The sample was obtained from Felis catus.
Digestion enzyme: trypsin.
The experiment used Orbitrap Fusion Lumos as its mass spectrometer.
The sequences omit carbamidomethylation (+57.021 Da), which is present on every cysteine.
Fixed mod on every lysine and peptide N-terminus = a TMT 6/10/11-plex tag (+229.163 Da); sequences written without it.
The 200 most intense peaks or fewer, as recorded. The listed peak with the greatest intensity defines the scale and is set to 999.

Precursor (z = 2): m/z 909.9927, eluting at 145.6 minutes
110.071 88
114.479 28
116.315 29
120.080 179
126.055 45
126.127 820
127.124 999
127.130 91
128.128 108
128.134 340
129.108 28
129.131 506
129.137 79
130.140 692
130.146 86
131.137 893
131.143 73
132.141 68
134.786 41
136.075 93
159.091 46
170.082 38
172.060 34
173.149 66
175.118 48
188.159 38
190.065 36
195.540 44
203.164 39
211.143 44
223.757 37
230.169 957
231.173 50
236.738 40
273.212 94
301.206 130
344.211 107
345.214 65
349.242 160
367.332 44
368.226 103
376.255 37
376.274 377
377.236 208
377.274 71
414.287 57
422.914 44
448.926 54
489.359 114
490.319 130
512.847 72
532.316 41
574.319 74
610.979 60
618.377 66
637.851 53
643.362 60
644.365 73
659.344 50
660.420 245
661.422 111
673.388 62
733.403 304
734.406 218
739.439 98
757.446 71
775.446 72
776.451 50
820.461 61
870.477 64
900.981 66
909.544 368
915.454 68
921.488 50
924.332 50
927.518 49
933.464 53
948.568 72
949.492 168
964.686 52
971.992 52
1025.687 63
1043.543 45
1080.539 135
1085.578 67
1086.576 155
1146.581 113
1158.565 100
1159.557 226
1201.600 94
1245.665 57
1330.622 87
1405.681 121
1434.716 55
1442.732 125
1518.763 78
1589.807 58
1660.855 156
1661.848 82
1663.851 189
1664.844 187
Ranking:
1. ALCVFEMPTGVPLR 99%
Mods: only the fixed ones | Chemical formula: C79[13C]4H136N19[15N]O21S2 | Calculated mass: 1817.9735 Da | Share of listed intensity explained: 56% | Cleavages seen: 9 of 13 | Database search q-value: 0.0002 | Species: Felis catus | Residues the ladder does not order: P8-V11, P12-L13
Ion assignments: 175.118: y_1; 739.439: y_7; 870.477: y_8; 1146.581: y_10; 1245.665: y_11; 1405.681: y_12; 1518.763: y_13; 301.206: b_1; 414.287: b_2; 574.319: b_3; 673.388: b_4; 820.461: b_5; 949.492: b_6; 1080.539: b_7; 1434.716: b_11; 368.226: y_3-NH3; 1159.557: b_8-H2O; 273.212: a_1; 900.981: parent-H2O²⁺; 120.080: Imm-F; 230.169: whole tag; 126.127: tag reporter; 127.124: tag reporter; 127.130: tag reporter; 128.128: tag reporter; 128.134: tag reporter; 129.131: tag reporter; 129.137: tag reporter; 130.140: tag reporter; 130.146: tag reporter; 131.137: tag reporter; 131.143: tag reporter; 132.141: tag reporter M+1; 231.173: whole tag M+1
Probably co-isolated: FLQDYFDGNLK [z=2] - 376.274: y_1; 489.359: y_2; 490.319: b_2; 618.377: b_3; 660.420: y_4; 733.403: b_4; 775.446: y_5; 1085.578: y_7